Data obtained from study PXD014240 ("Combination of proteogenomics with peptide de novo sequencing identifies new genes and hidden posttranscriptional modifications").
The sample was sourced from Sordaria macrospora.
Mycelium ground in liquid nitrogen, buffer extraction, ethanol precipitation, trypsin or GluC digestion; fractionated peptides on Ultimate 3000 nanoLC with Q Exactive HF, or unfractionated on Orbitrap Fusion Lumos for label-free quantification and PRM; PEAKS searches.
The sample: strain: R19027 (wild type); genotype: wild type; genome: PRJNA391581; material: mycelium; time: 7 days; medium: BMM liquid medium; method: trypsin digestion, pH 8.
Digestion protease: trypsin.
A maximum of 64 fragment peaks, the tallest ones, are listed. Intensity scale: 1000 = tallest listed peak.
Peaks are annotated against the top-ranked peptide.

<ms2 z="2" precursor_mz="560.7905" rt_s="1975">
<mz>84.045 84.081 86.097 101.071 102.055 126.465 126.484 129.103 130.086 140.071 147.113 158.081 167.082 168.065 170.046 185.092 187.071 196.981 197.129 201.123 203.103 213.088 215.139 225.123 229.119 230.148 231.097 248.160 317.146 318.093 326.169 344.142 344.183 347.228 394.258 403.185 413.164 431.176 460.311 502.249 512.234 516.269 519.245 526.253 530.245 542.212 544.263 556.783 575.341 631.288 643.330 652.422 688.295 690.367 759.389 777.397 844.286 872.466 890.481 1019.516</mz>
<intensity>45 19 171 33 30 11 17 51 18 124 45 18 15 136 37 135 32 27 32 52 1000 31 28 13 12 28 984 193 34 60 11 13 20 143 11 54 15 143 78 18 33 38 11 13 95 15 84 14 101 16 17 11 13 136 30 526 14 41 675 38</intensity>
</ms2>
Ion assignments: y1 (147.11), y2 (248.16), y3 (347.23), y4 (460.31), y5 (575.34), y6 (690.37), y7 (777.40), y8 (890.48), y9 (1019.52), b2 (231.10), b3 (344.18), y1-H2O (129.10), y1-NH3 (130.09), y2-H2O (230.15), y7-H2O (759.39), y8-H2O (872.47), b2-H2O (213.09), b3-H2O (326.17), a2 (203.10), internal LS (201.12), internal DL (229.12), internal SDD (318.09), internal DDL (344.14), internal LSDD (431.18), E-H2O immonium (84.05), K-NH3 immonium (84.08), L/I immonium (86.10), E immonium (102.06)
Assignment: TELSDDLVTK
ID confidence: 0.99
Modifications: none
Precursor error: +0.5 ppm
Share of listed intensity explained: 80%
Bonds covered: 9 of 9
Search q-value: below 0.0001
Source protein: leucine--tRNA ligase (SMACR_08166, A0A8S8ZKG9)
Position in protein: 683-692
Taxon: Sordaria macrospora
Measured neutral mass: 1119.566 Da
Residues the ladder does not order: none